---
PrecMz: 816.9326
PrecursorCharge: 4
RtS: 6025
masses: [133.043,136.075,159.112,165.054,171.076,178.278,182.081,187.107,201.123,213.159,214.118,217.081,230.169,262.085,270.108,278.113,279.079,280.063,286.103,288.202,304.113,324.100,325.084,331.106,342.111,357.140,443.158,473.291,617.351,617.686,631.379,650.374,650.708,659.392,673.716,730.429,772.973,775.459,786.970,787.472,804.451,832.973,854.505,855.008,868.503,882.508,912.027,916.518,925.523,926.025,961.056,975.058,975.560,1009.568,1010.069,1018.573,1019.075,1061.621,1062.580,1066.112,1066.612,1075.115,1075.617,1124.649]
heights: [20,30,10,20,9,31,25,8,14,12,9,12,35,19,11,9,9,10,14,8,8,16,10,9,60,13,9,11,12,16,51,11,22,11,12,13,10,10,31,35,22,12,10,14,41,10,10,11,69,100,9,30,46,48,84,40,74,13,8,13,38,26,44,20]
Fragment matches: y1 +Y at 182.081, y2 +C[Carbamidomethyl] at 342.111, y3 +T at 443.158, b2 +SV at 187.107, b4 +DK[TMT6plex] at 659.392, b8 2+ at 631.379, b10 2+ +PT at 730.429, b11 2+ +L at 786.970, b12 2+ +Y at 868.503, b13 2+ +N at 925.523, b13 3+ at 617.351, b14 2+ +V at 975.058, b14 3+ at 650.374, b15 2+ +S at 1018.573, b16 2+ +L at 1075.115, b17 2+ +V at 1124.649, y2-H2O at 324.100, b13-H2O 2+ at 916.518, b15-H2O 2+ at 1009.568, b15-NH3 2+ at 1010.069, b16-H2O 2+ at 1066.112, a2 at 159.112, internal SL at 201.123, internal LV at 213.159, internal NV at 214.118, internal DT at 217.081, internal TC[Carbamidomethyl] at 262.085, internal YN at 278.113, internal SDT-H2O at 286.103, internal SDT at 304.113, internal DK[TMT6plex] at 473.291, imm. C(cam) at 133.043, imm. Y at 136.075, cleaved tag at 230.169, b13 3+ M+1 at 617.686, b14 3+ M+1 at 650.708, b11 2+ M+1 at 787.472, b13 2+ M+1 at 926.025, b14 2+ M+1 at 975.560, b15 2+ M+1 at 1019.075, b16 2+ M+1 at 1075.617
Best candidate: SVDK[TMT6plex]STGK[TMT6plex]PTLYNVSLVLSDTASTC[Carbamidomethyl]Y, probability 0.99
Modifications: a TMT 6/10/11-plex tag on K4, a TMT 6/10/11-plex tag on K8 and carbamidomethylation on C25
Chemical formula: C137[13C]8H236N32[15N]2O48S
Explained intensity: 79%
Backbone bonds with an ion: 14 of 25
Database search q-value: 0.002
Source protein: Ig-like domain-containing protein (A0A8P0TLC0)
Position in protein: 101-126

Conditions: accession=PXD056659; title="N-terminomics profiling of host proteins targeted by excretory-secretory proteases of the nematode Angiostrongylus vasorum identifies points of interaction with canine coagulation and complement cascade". Species listed for the study: Canis lupus familiaris and Angiostrongylus vasorum. Sample details: material: plasma (citrate); health: healthy; tmt channels: Angiostrongylus vasorum ESP-treated and PBS control, 5 dogs each; extract: post-polymer N-terminal peptides (TAILS). Cleaved with trypsin. Fragmentation: HCD; instrument: Orbitrap Fusion Lumos.